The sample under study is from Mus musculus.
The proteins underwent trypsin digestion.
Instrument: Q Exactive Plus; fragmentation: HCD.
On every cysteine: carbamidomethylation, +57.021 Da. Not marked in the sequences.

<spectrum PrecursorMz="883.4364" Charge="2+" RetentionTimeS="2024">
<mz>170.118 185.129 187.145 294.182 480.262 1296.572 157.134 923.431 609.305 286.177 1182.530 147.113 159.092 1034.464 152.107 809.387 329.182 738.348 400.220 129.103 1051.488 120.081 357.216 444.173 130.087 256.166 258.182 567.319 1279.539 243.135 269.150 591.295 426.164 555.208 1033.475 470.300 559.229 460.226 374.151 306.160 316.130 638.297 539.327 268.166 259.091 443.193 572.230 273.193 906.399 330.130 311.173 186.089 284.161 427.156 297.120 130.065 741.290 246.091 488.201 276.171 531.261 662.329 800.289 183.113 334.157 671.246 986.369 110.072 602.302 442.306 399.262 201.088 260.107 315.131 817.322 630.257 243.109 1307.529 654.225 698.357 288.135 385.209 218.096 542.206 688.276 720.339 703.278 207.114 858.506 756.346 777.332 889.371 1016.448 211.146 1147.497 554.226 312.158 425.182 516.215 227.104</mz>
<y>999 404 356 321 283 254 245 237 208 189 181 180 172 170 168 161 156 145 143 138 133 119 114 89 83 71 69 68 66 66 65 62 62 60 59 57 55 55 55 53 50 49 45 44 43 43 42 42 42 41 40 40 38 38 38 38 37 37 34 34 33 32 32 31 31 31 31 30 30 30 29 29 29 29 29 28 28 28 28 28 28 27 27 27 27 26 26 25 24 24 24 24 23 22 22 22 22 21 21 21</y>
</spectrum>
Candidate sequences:
#1 LAAK[+86.0368]NMQNAEEWFK, high
Chemical formula: C79H120N20O24S
Monoisotopic mass: 1764.8505 Da
Precursor mass error: +4.4 ppm
Bonds covered: 12 of 13
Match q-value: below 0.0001
Protein: Neurofilament light polypeptide (Nefl, P08551)
Precursor neutral mass: 1764.858 Da
Assignments: b2 = 185.13, y2 = 294.18, y3 = 480.26, y10 = 1296.57, a2 = 157.13, y7 = 923.43, y4 = 609.31, internal-AK[+86.0368] = 286.18, y9 = 1182.53, y1 = 147.11, Imm-W = 159.09, y8-NH3 = 1034.46, y6 = 809.39, internal-K[+86.0368]N = 329.18, y5 = 738.35, internal-AK[+86.0368]N = 400.22, y1-H2O = 129.10, y8 = 1051.49, Imm-F = 120.08, internal-AAK[+86.0368] = 357.22, internal-NAEE = 444.17, y1-NH3 = 130.09, b3 = 256.17, internal-AK[+86.0368]-CO = 258.18, b5-NH3 = 567.32, y10-NH3 = 1279.54, y4-H2O = 591.30, y8-H2O = 1033.48, b4 = 470.30, internal-K[+86.0368]NM = 460.23, internal-NMQ = 374.15, internal-WF-CO = 306.16, internal-EW = 316.13, internal-EE = 259.09, internal-QNAE = 443.19, y7-NH3 = 906.40, internal-AEE = 330.13, internal-NA = 186.09, internal-NAE-H2O = 297.12, internal-NM = 246.09, y2-H2O = 276.17, internal-AK[+86.0368]NM = 531.26, internal-WF = 334.16, a4 = 442.31, internal-AE = 201.09, internal-MQ = 260.11, internal-NAE = 315.13, internal-QN = 243.11, b6-NH3 = 698.36, internal-EW-CO = 288.14, internal-NM-CO = 218.10, y5-H2O = 720.34, internal-AEEW = 516.22